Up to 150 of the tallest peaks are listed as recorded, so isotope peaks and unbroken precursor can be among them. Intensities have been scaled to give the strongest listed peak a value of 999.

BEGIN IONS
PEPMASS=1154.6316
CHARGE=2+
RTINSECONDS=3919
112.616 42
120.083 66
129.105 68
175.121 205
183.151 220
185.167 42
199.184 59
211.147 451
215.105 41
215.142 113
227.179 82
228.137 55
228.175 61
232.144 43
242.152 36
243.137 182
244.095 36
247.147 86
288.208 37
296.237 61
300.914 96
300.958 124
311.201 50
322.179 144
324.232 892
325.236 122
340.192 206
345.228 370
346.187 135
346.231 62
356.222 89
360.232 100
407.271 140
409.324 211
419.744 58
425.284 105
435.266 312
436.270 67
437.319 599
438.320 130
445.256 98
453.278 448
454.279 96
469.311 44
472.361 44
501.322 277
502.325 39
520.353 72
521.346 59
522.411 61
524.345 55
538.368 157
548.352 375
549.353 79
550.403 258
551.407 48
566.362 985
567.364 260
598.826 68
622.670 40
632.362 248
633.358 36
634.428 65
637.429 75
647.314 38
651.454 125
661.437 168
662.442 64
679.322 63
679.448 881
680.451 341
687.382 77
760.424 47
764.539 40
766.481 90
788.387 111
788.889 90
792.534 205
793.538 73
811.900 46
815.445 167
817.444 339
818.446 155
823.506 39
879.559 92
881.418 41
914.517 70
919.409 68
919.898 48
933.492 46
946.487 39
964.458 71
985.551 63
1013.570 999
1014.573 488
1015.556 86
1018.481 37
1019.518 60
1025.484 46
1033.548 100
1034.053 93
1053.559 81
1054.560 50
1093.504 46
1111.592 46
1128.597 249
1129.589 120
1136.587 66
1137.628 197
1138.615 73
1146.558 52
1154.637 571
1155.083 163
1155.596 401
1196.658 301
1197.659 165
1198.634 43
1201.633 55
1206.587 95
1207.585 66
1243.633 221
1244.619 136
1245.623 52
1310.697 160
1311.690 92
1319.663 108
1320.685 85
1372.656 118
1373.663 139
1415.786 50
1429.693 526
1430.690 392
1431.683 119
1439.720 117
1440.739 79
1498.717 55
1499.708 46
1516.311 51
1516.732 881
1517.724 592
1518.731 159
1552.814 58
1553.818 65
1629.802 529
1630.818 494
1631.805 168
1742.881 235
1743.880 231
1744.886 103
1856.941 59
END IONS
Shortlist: {"ELPLLIISGEDDPVGQMGVGIR": 0.99}
Chemical formula: C101H170N26O33S
Cleavages seen: 18 of 21
Organism: Carnobacterium maltaromaticum
Order not shown by the fragments: E1-L2, P13-V14, G18-V19
Matched peaks: 175.121 (y1); 288.208 (y2); 345.228 (y3); 501.322 (y5); 632.362 (y6); 760.424 (y7); 817.444 (y8); 1013.570 (y10); 1128.597 (y11); 1243.633 (y12); 1372.656 (y13); 1429.693 (y14); 1516.732 (y15); 1629.802 (y16); 1742.881 (y17); 243.137 (b2); 340.192 (b3); 453.278 (b4); 566.362 (b5); 679.448 (b6); 792.534 (b7); 879.559 (b8); 1498.717 (y15-18); 322.179 (b3-18); 435.266 (b4-18); 548.352 (b5-18); 661.437 (b6-18); 215.142 (a2); 425.284 (a4); 538.368 (a5); 651.454 (a6); 764.539 (a7); 183.151 (LP-28 internal); 199.184 (LL-28 internal); 211.147 (LP internal); 227.179 (LL internal); 324.232 (LPL internal); 437.319 (LPLL internal); 550.403 (PLLII internal); 325.236 (LPL internal isotope); 346.231 (y3 isotope); 436.270 (b4-18 isotope); 438.320 (LPLL internal isotope); 454.279 (b4 isotope); 502.325 (y5 isotope); 549.353 (b5-18 isotope); 551.407 (PLLII internal isotope); 567.364 (b5 isotope); 662.442 (b6-18 isotope); 680.451 (b6 isotope); 793.538 (b7 isotope); 818.446 (y8 isotope); 1014.573 (y10 isotope); 1373.663 (y13 isotope); 1430.690 (y14 isotope); 1431.683 (y14 2nd isotope); 1499.708 (y15-18 isotope); 1517.724 (y15 isotope); 1518.731 (y15 2nd isotope); 1630.818 (y16 isotope); 1743.880 (y17 isotope); 1744.886 (y17 2nd isotope)

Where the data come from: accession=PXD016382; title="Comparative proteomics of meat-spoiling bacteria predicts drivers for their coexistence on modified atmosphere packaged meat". Experimental condition: material: bacterial cells; medium: meat simulation medium; time: exponential growth phase. Protease for the digest: trypsin. Instrument = Q Exactive HF-X; fragmentation = HCD.